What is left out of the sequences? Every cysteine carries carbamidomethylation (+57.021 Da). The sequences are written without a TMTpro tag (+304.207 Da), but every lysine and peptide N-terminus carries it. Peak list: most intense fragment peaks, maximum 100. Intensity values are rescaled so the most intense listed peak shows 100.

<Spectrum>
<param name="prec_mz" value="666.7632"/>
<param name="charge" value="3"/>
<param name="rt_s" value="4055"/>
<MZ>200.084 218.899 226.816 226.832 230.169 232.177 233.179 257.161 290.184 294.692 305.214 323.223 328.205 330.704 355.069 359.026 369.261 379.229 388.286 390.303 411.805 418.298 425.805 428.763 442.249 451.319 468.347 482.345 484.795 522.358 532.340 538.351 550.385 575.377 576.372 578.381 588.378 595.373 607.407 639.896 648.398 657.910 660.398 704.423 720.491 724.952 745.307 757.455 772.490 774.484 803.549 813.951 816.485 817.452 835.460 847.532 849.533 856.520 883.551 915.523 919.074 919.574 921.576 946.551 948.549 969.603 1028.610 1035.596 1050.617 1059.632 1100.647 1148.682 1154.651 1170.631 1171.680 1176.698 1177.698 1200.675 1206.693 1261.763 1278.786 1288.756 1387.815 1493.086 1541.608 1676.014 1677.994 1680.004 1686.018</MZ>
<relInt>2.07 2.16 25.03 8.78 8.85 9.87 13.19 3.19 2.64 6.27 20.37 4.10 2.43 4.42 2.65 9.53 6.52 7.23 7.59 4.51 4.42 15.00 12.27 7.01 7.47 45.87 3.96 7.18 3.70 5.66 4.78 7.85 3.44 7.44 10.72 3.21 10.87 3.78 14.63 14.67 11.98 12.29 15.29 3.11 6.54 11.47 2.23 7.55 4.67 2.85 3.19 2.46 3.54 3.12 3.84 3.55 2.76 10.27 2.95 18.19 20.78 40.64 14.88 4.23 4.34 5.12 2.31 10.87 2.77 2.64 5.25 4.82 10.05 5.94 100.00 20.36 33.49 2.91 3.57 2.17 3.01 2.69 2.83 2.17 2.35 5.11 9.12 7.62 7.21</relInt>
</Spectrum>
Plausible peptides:
- KIIGEQ(deam)LGVK [0.99]
Mods: deamidation on Q6
Chemical formula: C73[13C]21H163N15[15N]6O24
Theoretical neutral mass: 1997.2706 Da
Backbone bonds with an ion: 8 of 9
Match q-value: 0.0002
Observed mass: 1997.268 Da
Order not shown by the fragments: G4-E5
Explained peaks: tag ion at 305.214, b1(2+) at 369.261, b2(2+) at 425.805, y1 at 451.319, b3(2+) at 482.345, y2 at 550.385, b5(2+) at 575.377, y3 at 607.407, b6(2+) at 639.896, y4 at 720.491, b8(2+) at 724.952, b9(2+) at 774.484, y5 at 849.533, y7 at 1035.596, y8 at 1148.682, y9 at 1261.763, b6 at 1278.786

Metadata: Proteins were digested with trypsin. Spectra from Orbitrap Fusion Lumos.